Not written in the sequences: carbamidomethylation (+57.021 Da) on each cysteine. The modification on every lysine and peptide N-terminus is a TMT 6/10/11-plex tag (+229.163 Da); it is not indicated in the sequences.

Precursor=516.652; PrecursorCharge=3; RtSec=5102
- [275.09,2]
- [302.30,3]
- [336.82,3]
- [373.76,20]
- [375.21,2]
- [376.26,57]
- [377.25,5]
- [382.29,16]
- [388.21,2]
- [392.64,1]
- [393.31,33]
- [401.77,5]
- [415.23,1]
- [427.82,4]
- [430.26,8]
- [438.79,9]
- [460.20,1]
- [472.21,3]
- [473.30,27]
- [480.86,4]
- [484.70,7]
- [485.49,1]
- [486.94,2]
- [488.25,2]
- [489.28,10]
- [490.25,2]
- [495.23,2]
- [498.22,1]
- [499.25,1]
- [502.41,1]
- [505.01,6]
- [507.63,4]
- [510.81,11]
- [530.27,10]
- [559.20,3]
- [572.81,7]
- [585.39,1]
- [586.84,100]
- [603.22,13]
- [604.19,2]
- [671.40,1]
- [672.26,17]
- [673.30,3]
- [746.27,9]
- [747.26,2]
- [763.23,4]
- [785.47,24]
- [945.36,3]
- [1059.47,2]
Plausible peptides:
1. MVVLLCNLK [0.90]
2. SGDALTTVVVK [0.05]
Another sequence also explains some of the peaks.
PTMs: only the fixed ones
Elemental formula: C64[13C]8H128N14[15N]2O16S2
Matched intensity: 86%
Stretches of unproven order: M1-V3
What each peak is (first sequence):
y3(2+)	302.30
b4(2+)	336.82
y4-17(2+)	373.76
y1	376.26
y1 isotope	377.25
y4(2+)	382.29
b5(2+)	393.31
y5(2+)	438.79
y2-17	472.21
b6(2+)	473.30
y2	489.28
y2 isotope	490.25
y6(2+)	495.23
parent-18(3+)	510.81
b7(2+)	530.27
b3	559.20
b8(2+)	586.84
y3	603.22
y3 isotope	604.19
b4	672.26
b4 isotope	673.30
y4-17	746.27
y4-17 isotope	747.26
y4	763.23
b5	785.47
b6	945.36
b7	1059.47

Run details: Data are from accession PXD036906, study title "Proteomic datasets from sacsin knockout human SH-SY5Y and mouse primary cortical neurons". The sample is from Mus musculus. The study asks how loss of sacsin, the protein mutated in the inherited cerebellar ataxia ARSACS, causes cellular deficits. Sacsin knockout and wild type human SH-SY5Y cells and mouse primary cortical neurons were profiled by proteome, phosphoproteome, kinome and surfaceome analyses. The single run here is a TMT-multiplexed primary neuron proteome search result that combines both genotypes. Proteins were digested with trypsin. Precursors were fragmented using CID. Fragment tolerance: 0.5 m/z.